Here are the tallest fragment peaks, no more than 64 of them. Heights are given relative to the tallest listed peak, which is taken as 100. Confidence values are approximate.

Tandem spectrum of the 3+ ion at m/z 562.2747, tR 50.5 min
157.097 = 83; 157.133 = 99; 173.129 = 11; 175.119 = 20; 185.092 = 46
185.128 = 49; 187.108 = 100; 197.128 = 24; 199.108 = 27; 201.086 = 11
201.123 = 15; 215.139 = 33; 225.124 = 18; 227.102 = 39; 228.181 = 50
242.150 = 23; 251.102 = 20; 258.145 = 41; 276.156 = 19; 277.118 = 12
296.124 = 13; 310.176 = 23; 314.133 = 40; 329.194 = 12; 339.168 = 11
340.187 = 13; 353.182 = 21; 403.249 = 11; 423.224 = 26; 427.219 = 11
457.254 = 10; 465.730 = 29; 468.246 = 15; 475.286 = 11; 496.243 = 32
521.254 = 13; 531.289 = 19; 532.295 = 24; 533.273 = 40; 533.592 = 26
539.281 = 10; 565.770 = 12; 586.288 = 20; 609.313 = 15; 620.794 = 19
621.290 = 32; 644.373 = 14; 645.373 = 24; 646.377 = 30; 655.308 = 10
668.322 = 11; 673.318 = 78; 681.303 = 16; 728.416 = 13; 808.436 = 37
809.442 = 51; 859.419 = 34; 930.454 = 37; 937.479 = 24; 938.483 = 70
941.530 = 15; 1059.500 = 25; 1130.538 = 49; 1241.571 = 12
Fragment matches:
  276.156 y2+ +EK
  423.224 y3+ +F
  586.288 y4+ +Y
  673.318 y5+ +S
  859.419 y6+ +K[+58.0055]
  930.454 y7+ +A
  465.730 y7++
  1059.500 y8+ +E
  1130.538 y9+ +A
  565.770 y9++
  185.092 b2+ +SP
  314.133 b3+ +E
  427.219 b4+ +L
  258.145 y2-H2O+
  655.308 y5-H2O+
  521.254 y8-H2O++
  1241.571 y10-NH3+
  620.794 y10-H2O++
  621.290 y10-NH3++
  296.124 b3-H2O+
  157.097 a2+
  340.187 internal PEL
  468.246 internal PELQ
  539.281 internal PELQA
  668.322 internal PELQAE
Proposed peptide: SPELQAEAK[+58.0055]SYFEK [leaning]

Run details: Sampled organism(s): Homo sapiens. Digestion: trypsin. The experiment used HCD for fragmentation.